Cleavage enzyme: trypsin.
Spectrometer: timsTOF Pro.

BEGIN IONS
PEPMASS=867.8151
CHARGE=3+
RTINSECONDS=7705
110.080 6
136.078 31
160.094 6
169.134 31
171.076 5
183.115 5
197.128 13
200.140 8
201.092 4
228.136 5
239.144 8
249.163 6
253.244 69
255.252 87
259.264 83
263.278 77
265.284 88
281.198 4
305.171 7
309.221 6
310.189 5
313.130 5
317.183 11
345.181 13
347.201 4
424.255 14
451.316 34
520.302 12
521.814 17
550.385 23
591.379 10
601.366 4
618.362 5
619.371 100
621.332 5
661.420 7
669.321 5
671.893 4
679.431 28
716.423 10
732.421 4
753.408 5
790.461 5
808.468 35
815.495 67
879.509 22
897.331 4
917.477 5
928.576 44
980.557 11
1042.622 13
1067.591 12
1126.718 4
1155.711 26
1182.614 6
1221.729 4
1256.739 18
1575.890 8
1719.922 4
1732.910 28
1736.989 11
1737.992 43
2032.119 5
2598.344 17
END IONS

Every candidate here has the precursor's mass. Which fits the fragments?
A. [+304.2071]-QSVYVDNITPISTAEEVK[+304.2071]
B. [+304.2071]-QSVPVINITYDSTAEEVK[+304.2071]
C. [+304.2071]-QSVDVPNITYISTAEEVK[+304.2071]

B ([+304.2071]-QSVPVINITYDSTAEEVK[+304.2071]).

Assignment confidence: confident
Fragment assignments: 136.078 (imm. Y) | 169.134 (internal VP-CO) | 197.128 (internal VP) | 424.255 (internal PVIN) | 451.316 (y1+) | 520.302 (b2+) | 550.385 (y2+) | 591.379 (a3+) | 601.366 (b3-H2O+) | 619.371 (b3+) | 661.420 (y3-H2O+) | 679.431 (y3+) | 716.423 (b4+) | 790.461 (y4-H2O+) | 808.468 (y4+) | 815.495 (b5+) | 879.509 (y5+) | 928.576 (b6+) | 980.557 (y6+) | 1042.622 (b7+) | 1067.591 (y7+) | 1155.711 (b8+) | 1182.614 (y8+) | 1256.739 (b9+)